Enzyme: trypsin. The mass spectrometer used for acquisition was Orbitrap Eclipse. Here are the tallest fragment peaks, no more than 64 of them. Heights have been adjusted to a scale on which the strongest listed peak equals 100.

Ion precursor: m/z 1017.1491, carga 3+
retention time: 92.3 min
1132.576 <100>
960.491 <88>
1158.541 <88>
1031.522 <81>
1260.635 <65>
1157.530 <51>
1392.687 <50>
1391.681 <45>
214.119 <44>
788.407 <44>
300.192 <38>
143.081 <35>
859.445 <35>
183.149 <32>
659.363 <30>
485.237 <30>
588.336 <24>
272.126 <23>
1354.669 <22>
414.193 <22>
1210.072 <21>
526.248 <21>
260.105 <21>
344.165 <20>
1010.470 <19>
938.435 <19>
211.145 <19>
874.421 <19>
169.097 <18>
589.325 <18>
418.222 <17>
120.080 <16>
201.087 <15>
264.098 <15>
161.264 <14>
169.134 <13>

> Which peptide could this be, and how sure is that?
AAAAEAFPHYQPVM(ox)SAMQTATAEAGLWGR
ID confidence: 0.90
Next best: AAAAEAFPHYQPVMSAM(ox)QTATAEAGLWGR (prob. 0.05)
The fragments leave the site open.

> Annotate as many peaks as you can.
m/z 120.080: imm(F)
m/z 143.081: b2
m/z 201.087: internal AE
m/z 214.119: b3
m/z 260.105: internal MQ
m/z 272.126: internal AAE
m/z 344.165: internal PVM(ox)
m/z 418.222: y3
m/z 485.237: b6
m/z 659.363: y6
m/z 788.407: y7
m/z 859.445: y8
m/z 938.435: y18-NH3^2+
m/z 960.491: y9
m/z 1031.522: y10
m/z 1132.576: y11
m/z 1157.530: b11
m/z 1260.635: y12
m/z 1391.681: y13
m/z 1392.687: y13 iso1

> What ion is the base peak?
m/z: 1132.576 | Ion: y11 | Description: the last 11 residues (TATAEAGLWGR), charge 1+

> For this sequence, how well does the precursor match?
Error in ppm: +1.1 (calculated m/z 1017.1480).

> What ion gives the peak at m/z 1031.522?
At m/z 1031.522: y10, corresponding to the last 10 residues (ATAEAGLWGR), charge 1+.

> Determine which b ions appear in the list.
b2, b3, b6 and b11.